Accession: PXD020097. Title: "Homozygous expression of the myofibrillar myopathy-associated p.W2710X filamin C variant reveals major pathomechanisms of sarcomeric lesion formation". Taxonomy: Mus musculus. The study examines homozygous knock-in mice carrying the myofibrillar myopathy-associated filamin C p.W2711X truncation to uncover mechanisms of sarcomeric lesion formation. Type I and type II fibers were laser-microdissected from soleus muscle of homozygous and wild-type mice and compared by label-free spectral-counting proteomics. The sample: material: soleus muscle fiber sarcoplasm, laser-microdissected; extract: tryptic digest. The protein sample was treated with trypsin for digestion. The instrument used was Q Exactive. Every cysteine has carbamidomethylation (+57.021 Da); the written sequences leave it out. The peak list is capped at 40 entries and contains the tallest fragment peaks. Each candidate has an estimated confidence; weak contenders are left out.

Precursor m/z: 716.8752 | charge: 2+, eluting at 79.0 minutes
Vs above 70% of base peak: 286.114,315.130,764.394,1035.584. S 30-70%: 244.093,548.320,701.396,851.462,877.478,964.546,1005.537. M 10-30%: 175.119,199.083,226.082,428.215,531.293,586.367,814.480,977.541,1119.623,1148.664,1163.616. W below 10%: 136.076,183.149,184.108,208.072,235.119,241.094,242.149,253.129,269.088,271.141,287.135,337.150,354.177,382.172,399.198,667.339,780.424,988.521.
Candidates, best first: {"(+27.99)-TNALQISEPLYR": "85%"}
Precursor error: +0.0 ppm; Bond coverage: 7 of 11; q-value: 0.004; Protein: Nebulin (Neb, A0A571BF58); Location: 4409-4420; Species: Mus musculus; Neutral mass: 1431.736 Da
Fragment ions:
136.076  Y immonium
175.119  y1
226.082  b2-H2O
242.149  LQ internal
244.093  b2
287.135  a3
315.130  b3
428.215  b4
531.293  y4-NH3
548.320  y4
764.394  y6
877.478  y7
1005.537  y8